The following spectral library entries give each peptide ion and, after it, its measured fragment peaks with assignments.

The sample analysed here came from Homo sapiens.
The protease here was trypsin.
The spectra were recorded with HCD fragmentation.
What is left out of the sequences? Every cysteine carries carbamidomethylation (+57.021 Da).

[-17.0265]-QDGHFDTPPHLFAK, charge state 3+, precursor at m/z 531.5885
978.392: I = 9 = b9
881.336: I = 6 = b8
863.335: I = 10 = b8-H2O
809.466: I = 26 = y7
784.290: I = 72 = b7
766.279: I = 77 = b7-H2O
756.291: I = 13 = a7
741.266: I = 6
740.279: I = 16
723.824: I = 9 = b13 2+
712.414: I = 98 = y6
688.802: I = 4
688.310: I = 10 = b12 2+
683.242: I = 100 = b6
665.234: I = 5 = b6-H2O
663.360: I = 12 = int PPHLFA
615.361: I = 39 = y5
614.774: I = 32 = b11 2+
592.330: I = 5
568.215: I = 21 = b5
566.309: I = 16 = int PHLFA
558.231: I = 73 = b10 2+
544.235: I = 28
540.222: I = 21 = a5
525.917: I = 6 = precursor-NH3 3+
525.590: I = 8 = precursor-H2O 3+
522.219: I = 4
516.909: I = 11
495.269: I = 11 = int PHLF
478.303: I = 39 = y4
469.257: I = 4 = int HLFA
455.761: I = 14 = y8 2+
450.836: I = 5
446.757: I = 5 = y8-H2O 2+
426.215: I = 5
421.147: I = 71 = b4
418.171: I = 5
405.236: I = 58 = y7 2+
399.211: I = 5
398.220: I = 6 = int HLF
393.152: I = 64 = a4
392.648: I = 13 = b7 2+
380.208: I = 5
375.142: I = 8
369.647: I = 14
365.219: I = 25 = y3
356.710: I = 14 = y6 2+
348.201: I = 9 = y6-NH3 2+
304.177: I = 6
263.103: I = 5 = int FD
261.160: I = 5 = int LF
251.150: I = 12 = int HL
235.120: I = 27 = int PH
233.166: I = 5 = int LF-CO
223.155: I = 5 = int HL-CO
218.150: I = 23 = y2
195.087: I = 6 = int GH
171.113: I = 12
167.093: I = 6 = int GH-CO
147.113: I = 31 = y1
130.086: I = 31 = y1-NH3
129.102: I = 41 = y1-H2O
120.081: I = 18 = F immonium
110.072: I = 45 = H immonium
Conf.: 0.99